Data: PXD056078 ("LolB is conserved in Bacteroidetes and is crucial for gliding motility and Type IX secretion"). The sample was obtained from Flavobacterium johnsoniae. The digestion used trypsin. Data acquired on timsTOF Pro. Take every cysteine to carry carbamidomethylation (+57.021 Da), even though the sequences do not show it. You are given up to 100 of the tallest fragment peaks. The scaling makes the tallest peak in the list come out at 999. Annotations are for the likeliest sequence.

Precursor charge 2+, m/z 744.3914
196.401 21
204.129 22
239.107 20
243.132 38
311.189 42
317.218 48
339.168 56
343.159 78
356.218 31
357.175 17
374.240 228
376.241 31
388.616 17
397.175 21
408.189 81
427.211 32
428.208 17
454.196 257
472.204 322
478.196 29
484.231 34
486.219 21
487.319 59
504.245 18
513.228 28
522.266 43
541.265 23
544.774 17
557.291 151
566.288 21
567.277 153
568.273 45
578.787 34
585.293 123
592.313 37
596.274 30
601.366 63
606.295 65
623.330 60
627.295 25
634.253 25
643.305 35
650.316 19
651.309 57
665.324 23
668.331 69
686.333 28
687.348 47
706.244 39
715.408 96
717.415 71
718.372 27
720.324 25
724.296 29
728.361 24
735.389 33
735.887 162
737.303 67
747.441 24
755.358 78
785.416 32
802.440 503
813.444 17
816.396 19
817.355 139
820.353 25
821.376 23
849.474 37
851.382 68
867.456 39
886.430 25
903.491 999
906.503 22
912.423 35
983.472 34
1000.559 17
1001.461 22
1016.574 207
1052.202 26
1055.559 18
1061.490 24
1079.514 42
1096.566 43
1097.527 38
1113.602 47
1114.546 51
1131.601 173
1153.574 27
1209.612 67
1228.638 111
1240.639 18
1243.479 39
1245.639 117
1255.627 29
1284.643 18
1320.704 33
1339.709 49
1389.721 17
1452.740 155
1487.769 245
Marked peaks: 317.218 y3; 374.240 y4; 487.319 y5; 601.366 y6; 715.408 y7; 802.440 y8; 903.491 y9; 1016.574 y10; 1131.601 y11; 1245.639 y12; 623.330 y12++; 243.132 b2; 357.175 b3; 472.204 b4; 585.293 b5; 686.333 b6; 1001.461 b9; 1114.546 b10; 1284.643 b12; 785.416 y8-NH3; 1113.602 y11-H2O; 557.291 y11-H2O++; 339.168 b3-H2O; 454.196 b4-H2O; 567.277 b5-H2O; 668.331 b6-H2O; 755.358 b7-H2O; 1097.527 b10-NH3; 735.389 precursor-H2O++; 1487.769 precursor; 343.159 LND internal
Peptide matches:
  ELNDLTSNNIGLGK [99%]
Modified residues: none | Calculated mass: 1486.7627 Da | Bond coverage: 11 of 13 | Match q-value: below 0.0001 | Protein's organism: Flavobacterium johnsoniae | Order taken from the database: E1-L2, G13-K14